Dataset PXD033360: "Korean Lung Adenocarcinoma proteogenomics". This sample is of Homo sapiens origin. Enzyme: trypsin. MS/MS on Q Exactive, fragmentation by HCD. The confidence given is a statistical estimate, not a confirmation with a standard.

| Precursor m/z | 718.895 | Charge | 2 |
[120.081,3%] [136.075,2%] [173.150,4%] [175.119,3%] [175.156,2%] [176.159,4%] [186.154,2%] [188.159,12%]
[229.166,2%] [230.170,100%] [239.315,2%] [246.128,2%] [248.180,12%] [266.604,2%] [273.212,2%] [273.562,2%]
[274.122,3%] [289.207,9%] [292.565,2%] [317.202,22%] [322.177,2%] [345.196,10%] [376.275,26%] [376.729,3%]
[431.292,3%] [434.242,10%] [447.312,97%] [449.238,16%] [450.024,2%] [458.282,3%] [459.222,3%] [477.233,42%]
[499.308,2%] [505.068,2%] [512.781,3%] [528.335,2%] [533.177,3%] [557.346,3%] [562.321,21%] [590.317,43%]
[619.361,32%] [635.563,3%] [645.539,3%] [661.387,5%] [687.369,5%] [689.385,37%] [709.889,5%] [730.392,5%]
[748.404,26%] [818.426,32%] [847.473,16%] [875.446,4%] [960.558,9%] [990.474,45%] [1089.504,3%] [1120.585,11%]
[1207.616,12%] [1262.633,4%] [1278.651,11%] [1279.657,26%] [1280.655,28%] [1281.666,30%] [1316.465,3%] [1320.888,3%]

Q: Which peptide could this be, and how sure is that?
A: [TMT6plex]-SC[Carbamidomethyl]LVEGDAK[TMT6plex]
Confidence: firm
Other possibilities: nothing close

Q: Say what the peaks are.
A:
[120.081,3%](unassigned) [136.075,2%](unassigned) [173.150,4%](unassigned) [175.119,3%](unassigned) [175.156,2%](unassigned) [176.159,4%](unassigned) [186.154,2%](unassigned) [188.159,12%](unassigned)
[229.166,2%](unassigned) [230.170,100%](whole tag) [239.315,2%](unassigned) [246.128,2%](internal-C[Carbamidomethyl]L-CO) [248.180,12%](unassigned) [266.604,2%](unassigned) [273.212,2%](unassigned) [273.562,2%](unassigned)
[274.122,3%](internal-C[Carbamidomethyl]L) [289.207,9%](a1) [292.565,2%](unassigned) [317.202,22%](b1) [322.177,2%](unassigned) [345.196,10%](unassigned) [376.275,26%](y1) [376.729,3%](unassigned)
[431.292,3%](unassigned) [434.242,10%](unassigned) [447.312,97%](y2) [449.238,16%](a2) [450.024,2%](unassigned) [458.282,3%](unassigned) [459.222,3%](b2-H2O) [477.233,42%](b2)
[499.308,2%](unassigned) [505.068,2%](unassigned) [512.781,3%](unassigned) [528.335,2%](unassigned) [533.177,3%](unassigned) [557.346,3%](unassigned) [562.321,21%](a3) [590.317,43%](b3)
[619.361,32%](y4) [635.563,3%](unassigned) [645.539,3%](unassigned) [661.387,5%](a4) [687.369,5%](unassigned) [689.385,37%](b4) [709.889,5%](precursor-H2O^2) [730.392,5%](y5-H2O)
[748.404,26%](y5) [818.426,32%](b5) [847.473,16%](y6) [875.446,4%](b6) [960.558,9%](y7) [990.474,45%](b7) [1089.504,3%](unassigned) [1120.585,11%](y8)
[1207.616,12%](unassigned) [1262.633,4%](unassigned) [1278.651,11%](unassigned) [1279.657,26%](unassigned) [1280.655,28%](unassigned) [1281.666,30%](unassigned) [1316.465,3%](unassigned) [1320.888,3%](unassigned)